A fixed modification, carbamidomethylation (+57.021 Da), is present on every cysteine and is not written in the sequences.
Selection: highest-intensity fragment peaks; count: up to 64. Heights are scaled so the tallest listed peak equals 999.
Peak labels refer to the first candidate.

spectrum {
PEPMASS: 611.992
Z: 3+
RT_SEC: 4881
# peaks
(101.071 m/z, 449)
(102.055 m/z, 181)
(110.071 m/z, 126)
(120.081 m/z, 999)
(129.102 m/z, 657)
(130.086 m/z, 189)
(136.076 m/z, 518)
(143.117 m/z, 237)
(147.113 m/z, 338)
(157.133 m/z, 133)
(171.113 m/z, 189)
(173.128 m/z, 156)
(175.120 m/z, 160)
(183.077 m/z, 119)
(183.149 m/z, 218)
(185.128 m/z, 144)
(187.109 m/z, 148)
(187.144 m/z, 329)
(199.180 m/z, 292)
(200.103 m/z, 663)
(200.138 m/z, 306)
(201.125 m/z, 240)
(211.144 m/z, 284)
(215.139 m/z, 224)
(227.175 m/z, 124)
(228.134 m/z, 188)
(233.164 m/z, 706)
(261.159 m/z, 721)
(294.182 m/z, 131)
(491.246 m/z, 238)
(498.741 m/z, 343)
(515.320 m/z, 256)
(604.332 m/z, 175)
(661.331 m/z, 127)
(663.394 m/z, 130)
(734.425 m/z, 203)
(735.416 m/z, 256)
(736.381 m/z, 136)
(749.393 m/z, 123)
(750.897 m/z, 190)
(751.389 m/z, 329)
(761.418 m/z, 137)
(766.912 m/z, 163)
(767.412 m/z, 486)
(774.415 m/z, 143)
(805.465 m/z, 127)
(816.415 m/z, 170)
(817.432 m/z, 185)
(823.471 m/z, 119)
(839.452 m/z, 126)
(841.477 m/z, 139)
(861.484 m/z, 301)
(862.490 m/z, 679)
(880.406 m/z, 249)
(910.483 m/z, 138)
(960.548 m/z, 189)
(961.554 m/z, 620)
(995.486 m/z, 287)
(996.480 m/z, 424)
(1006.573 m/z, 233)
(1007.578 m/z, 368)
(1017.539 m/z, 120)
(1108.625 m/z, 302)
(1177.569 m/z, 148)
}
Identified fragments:
147.11: y1 +K
491.25: y5
604.33: y6 +L
880.41: y8 +EM[Oxidation]
171.11: b2 +GL
841.48: b8
129.10: y1-H2O
130.09: y1-NH3
816.42: y8-CH4SO
823.47: b8-H2O
143.12: a2
101.07: imm. Q
102.06: imm. E
Possible peptides: {"GLKLEQATIEM[Oxidation]LGTADK": "90%"}
Formula: C78H136N20O28S
Monoisotopic mass: 1832.9554 Da
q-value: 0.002
Precursor neutral mass: 1832.954 Da
Order not fixed by the main ion series: G1-L2, K3-T8, E10-M11, G13-D16
Probably co-isolated: FGQPLICGSVLTFEHK/3 at m/z 611.65, with y5 661.33, y6 774.42, y9 1017.54, y10 1177.57

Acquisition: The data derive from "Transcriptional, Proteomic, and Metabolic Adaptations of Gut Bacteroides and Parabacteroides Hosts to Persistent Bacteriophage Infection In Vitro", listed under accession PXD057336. Protease used: trypsin. Instrument: Orbitrap Exploris 480, HCD.